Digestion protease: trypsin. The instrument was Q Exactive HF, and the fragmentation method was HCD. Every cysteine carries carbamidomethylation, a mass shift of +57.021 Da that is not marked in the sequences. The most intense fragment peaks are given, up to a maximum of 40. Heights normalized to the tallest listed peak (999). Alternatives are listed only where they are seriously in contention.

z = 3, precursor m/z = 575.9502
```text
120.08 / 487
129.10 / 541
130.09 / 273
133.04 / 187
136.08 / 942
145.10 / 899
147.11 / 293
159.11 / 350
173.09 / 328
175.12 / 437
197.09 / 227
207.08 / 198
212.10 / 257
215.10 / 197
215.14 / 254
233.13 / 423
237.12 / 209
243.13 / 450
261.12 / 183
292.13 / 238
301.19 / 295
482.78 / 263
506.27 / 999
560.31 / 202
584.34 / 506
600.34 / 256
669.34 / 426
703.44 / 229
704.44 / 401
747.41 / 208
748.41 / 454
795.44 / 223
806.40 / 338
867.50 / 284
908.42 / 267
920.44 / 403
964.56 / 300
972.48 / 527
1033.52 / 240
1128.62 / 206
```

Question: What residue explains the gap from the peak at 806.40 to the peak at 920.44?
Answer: The residue mass of asparagine (N) is 114.04, which matches the gap of 114.04.

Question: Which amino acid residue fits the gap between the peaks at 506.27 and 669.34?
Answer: The distance between the peaks is 163.07, which fits the residue mass of tyrosine (Y), 163.06.

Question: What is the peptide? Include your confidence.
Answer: TAQTYQINHYPSFR (prob. 0.99)

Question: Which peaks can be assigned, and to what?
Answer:
y4+	506.27
immonium Y	136.08
a2+	145.10
immonium F	120.08
y1+	175.12
y5+	669.34
b8+	920.44
b7+	806.40
b2+	173.09
y8+	1033.52

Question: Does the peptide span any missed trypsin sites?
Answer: It has none.